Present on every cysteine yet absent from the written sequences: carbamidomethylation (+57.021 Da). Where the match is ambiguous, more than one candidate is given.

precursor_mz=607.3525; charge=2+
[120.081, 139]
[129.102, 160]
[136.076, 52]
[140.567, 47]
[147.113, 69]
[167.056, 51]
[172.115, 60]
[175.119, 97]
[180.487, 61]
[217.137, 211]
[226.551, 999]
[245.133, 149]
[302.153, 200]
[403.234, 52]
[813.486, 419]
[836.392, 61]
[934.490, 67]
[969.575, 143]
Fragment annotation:
813.486 y7
217.137 a2
302.153 b3
245.133 b2
969.575 y9
175.119 y1
403.234 y3
Proposed peptide: MLGVPTLVVER (99%)
Modified residues: none
Chemical formula: C54H96N14O15S
Calculated mass: 1212.6900 Da
Explained intensity: 42%
Backbone bonds with an ion: 5 of 10
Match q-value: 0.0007
Protein match: FAD/NAD-binding domain-containing protein (FOMPIDRAFT_129535, S8DSZ9)
Position in protein: 221-231
Order not shown by the fragments: M1-L2, P5-V8, V9-E10

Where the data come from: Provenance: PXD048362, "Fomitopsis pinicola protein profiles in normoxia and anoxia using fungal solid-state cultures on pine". The material is from Fomitopsis pinicola. The protease here was trypsin. Data were collected on Orbitrap Exploris 480.